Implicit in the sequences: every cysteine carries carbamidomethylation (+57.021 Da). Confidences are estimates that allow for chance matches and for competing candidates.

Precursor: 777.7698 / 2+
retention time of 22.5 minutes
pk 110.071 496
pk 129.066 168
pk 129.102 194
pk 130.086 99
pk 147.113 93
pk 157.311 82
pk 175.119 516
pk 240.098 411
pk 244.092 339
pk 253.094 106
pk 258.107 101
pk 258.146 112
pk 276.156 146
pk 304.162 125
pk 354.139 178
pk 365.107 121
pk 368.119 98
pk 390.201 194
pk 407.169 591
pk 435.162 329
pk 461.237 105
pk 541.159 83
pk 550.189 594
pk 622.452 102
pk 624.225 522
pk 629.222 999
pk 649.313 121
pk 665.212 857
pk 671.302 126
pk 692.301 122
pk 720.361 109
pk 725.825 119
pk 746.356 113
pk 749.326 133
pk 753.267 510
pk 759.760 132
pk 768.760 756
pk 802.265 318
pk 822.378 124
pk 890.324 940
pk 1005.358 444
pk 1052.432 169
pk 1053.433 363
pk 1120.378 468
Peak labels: y1 at 175.119, y2 at 304.162, y4 at 624.225, y5 at 753.267, y6 at 890.324, y7 at 1005.358, y8 at 1120.378, y9 2+ at 629.222, b4 at 435.162, b5 at 550.189, b6 at 665.212, a4 at 407.169, prec-H2O 2+ at 768.760, internal DH at 253.094, internal DHD at 368.119, imm H at 110.071
Best hit: (-17.03)-QADHDDHECCER, 99%
Chemical formula: C58H83N21O26S2
Error: -0.6 ppm
Explained intensity: 65%
Bond coverage: 8 of 11
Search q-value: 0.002
Taxon: Mus musculus
Observed mass: 1553.525 Da
Order taken from the database: Q1-D3

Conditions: Species sampled: Mus musculus. Sample details: genotype: wild type. The digestion used trypsin. For these measurements the instrument was Q Exactive Plus and fragmentation was done by HCD.